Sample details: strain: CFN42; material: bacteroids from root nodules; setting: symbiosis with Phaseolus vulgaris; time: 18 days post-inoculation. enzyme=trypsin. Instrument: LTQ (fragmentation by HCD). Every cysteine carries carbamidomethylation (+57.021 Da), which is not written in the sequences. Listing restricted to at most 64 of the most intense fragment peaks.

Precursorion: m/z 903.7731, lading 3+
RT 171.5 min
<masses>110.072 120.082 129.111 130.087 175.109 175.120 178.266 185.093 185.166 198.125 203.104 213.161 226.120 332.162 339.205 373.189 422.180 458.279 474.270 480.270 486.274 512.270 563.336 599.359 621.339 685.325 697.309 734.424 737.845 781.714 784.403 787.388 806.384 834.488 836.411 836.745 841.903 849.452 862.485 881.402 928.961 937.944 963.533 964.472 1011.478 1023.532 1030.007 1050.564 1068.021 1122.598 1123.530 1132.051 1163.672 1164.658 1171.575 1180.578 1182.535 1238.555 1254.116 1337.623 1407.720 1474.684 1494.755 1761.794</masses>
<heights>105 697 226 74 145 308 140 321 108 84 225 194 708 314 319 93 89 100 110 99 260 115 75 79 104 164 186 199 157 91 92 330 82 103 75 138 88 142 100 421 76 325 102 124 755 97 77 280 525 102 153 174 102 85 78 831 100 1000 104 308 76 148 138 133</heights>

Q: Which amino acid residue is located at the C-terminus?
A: Arginine, R.

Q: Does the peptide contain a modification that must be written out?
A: The answer is no.

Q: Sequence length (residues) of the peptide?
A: 24 residues in total.

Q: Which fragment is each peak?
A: 110.072 Imm-H | 120.082 Imm-F | 175.109 a2 | 175.120 y1 | 185.093 b2-H2O | 198.125 int(PQ-CO) | 203.104 b2 | 226.120 int(PQ) | 332.162 b3-H2O | 339.205 int(PQI) | 373.189 int(FPQ) | 474.270 y4 | 486.274 int(FPQI) | 599.359 int(PQIFI) | 621.339 y5 | 734.424 y6 | 737.845 y13^2 | 784.403 b15-H2O^2 | 787.388 y21^3 | 836.411 y22^3 | 836.745 y22^3+i | 849.452 y7 | 881.402 y16^2 | 937.944 y17^2 | 964.472 y8 | 1011.478 y18^2 | 1068.021 y19^2 | 1123.530 y20-NH3^2 | 1132.051 y20^2 | 1171.575 y21-H2O^2 | 1180.578 y21^2 | 1238.555 y11 | 1254.116 y22^2 | 1337.623 y12 | 1474.684 y13 | 1761.794 y16

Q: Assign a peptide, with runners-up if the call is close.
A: TTFPQIFIGTEHVGGCDDLFALDR (prob. 99%)
Probable co-eluting peptide: VLVSDELSETAVQIFR, charge 2, m/z 903.49; its peaks: 213.161 b2 | 563.336 y4 | 834.488 y7 | 963.533 y8 | 1050.564 y9 | 1407.720 y12 | 1494.755 y13